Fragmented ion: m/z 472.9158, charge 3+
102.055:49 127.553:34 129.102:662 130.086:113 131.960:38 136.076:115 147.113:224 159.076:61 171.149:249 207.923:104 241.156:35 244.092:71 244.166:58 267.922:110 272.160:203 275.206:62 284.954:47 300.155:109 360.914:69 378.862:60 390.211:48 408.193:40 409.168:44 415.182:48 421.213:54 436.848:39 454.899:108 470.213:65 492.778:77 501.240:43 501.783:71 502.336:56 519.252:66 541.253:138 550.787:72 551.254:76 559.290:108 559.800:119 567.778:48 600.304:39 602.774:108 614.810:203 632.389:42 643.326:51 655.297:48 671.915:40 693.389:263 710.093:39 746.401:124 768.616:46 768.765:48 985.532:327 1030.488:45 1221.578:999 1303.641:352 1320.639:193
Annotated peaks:
y1 +K 147.113
y2 +K 275.206
y4 +NI 502.336
y6 +DE 746.401
y8²⁺ +QK 501.783
y9²⁺ +D 559.290
b2 +[Carbamidomethyl]-LE 300.155
b3 +D 415.182
y1-H2O 129.102
y1-NH3 130.086
y8-NH3 985.532
y8-H2O²⁺ 492.778
y9-NH3²⁺ 550.787
y10-H2O²⁺ 614.810
a2 272.160
imm. E 102.055
Sequences that fit:
  [Carbamidomethyl]-LEDQKDENIKK | 45%
  LE[Carbamidomethyl]DQKDENIKK | 45%
Source protein: DUF4292 domain-containing protein (SAMN05444388_101880, A0A1M5HJ96)
Protein positions: 163-173
Protein's organism: Flavobacterium johnsoniae
Precursor neutral mass: 1415.726 Da

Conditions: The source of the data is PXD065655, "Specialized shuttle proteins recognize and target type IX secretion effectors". Sample origin: Flavobacterium johnsoniae. Recorded for this sample: strain: CJ1827 (streptomycin-resistant derivative of ATCC 17061); material: cell lysate; medium: Casitone Yeast Extract (CYE); extract: anti-GFP co-immunoprecipitation after DSSO cross-linking. enzyme=trypsin. The instrument in this experiment was Q Exactive Plus. Note that fragments of known charge are reported as if singly charged.